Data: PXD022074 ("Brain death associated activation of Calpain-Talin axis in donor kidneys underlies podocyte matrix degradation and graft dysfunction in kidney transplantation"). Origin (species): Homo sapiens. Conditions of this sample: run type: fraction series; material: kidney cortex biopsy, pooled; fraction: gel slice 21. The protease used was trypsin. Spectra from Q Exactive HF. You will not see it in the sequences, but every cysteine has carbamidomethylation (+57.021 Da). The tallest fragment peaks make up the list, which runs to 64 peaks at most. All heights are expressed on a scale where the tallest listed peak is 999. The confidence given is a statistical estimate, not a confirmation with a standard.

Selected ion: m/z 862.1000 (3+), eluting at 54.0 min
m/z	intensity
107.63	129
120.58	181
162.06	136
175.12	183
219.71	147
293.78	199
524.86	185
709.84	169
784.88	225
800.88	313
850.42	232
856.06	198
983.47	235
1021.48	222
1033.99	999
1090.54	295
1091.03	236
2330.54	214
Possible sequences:
  FGTVLTEHVAAAELGARGEEAAGGDR (high, 90%)
Monoisotopic mass: 2583.2677 Da | Cleavages seen: 7 of 25 | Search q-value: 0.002 | Source protein: 5-hydroxymethyl-dUMP N-hydrolase (DNPH1, O43598) | Measured neutral mass: 2583.278 Da
Peak identities:
y1	175.12
y17++	800.88
y18++	850.42
y20++	983.47
y21++	1033.99
y22++	1090.54
b22++	1091.03